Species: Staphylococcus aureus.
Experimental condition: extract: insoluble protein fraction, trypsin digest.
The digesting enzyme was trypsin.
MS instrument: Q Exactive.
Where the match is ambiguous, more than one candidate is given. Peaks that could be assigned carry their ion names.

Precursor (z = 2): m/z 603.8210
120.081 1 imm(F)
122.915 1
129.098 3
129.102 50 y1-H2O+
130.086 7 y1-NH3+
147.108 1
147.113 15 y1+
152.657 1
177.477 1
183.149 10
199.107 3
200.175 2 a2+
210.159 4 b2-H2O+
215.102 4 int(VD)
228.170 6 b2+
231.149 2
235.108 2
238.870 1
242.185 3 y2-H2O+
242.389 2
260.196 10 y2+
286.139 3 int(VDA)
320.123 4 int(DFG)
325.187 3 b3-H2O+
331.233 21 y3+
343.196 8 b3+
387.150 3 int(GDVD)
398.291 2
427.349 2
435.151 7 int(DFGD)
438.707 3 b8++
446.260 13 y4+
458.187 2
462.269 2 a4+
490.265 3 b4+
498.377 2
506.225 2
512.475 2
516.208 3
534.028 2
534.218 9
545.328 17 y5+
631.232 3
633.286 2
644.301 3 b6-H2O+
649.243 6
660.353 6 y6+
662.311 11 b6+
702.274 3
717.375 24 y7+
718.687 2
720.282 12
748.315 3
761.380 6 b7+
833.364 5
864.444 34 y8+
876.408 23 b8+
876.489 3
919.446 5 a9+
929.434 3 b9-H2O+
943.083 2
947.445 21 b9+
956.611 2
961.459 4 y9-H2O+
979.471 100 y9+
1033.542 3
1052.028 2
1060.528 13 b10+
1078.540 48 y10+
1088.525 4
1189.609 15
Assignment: KVDFGDVDALK, confident
Formula: C54H87N13O18 | Calculated monoisotopic mass: 1205.6292 Da | Precursor mass error: -1.5 ppm | Intensity explained: 80% | Backbone bonds with an ion: 10 of 10 | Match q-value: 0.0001 | Protein: Ornithine aminotransferase 2 (rocD2, P60297) | Organism: Staphylococcus aureus | Observed mass: 1205.627 Da | Order not fixed by the main ion series: none